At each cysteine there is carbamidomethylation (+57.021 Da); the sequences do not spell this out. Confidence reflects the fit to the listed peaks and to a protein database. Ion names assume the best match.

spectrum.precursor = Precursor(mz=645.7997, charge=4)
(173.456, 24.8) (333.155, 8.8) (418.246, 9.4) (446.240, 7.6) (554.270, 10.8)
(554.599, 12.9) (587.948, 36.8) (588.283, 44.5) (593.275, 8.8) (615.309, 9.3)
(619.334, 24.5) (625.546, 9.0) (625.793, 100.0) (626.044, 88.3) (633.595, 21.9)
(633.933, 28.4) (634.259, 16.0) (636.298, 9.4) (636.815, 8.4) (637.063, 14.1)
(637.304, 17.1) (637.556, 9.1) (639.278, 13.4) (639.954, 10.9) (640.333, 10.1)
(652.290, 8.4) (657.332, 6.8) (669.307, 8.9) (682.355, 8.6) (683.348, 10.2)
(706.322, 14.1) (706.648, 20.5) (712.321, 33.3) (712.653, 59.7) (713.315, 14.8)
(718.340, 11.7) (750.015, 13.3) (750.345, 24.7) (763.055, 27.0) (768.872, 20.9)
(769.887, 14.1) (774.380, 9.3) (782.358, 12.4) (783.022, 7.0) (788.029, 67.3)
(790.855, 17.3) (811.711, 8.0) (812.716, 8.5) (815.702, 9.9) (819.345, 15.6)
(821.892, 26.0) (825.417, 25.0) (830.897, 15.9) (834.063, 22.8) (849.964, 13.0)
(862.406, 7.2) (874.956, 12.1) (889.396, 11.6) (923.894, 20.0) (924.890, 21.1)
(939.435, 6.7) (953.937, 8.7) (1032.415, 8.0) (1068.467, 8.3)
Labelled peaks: 657.332 = y10++ | 830.897 = y13++ | 554.270 = y13+++ | 587.948 = y14+++ | 669.307 = y16+++ | 712.321 = y17+++ | 750.015 = y18+++ | 788.029 = y19+++ | 811.711 = y20+++ | 333.155 = b3 | 446.240 = b4 | 819.345 = b7 | 821.892 = y13-H2O++ | 418.246 = a4 | 554.599 = y13+++ isotope | 588.283 = y14+++ isotope | 712.653 = y17+++ isotope | 750.345 = y18+++ isotope
Plausible peptides: {"FANIEEDTPSYHRSYDFFVSR": "very likely, 90%"}
Elemental formula: C117H162N30O37
Calculated mass: 2579.1717 Da
Share of listed intensity explained: 34%
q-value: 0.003
Source protein: Protein EFR3 homolog B (Efr3b, Q6ZQ18)
Position in protein: 125-145
Species: Mus musculus
Observed mass: 2579.170 Da
Order not shown by the fragments: E6-D7, P9-Y11, H12-R21

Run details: The sample derives from Mus musculus. Recorded for this sample: run type: fraction series; strain: C57BL/6; material: hippocampus; extract: synaptosome fraction; treatment: DSSO cross-linking; fraction: SCX fraction 19. Digestion of the proteins employed trypsin. Spectra were recorded on LTQ Orbitrap Elite using CID fragmentation.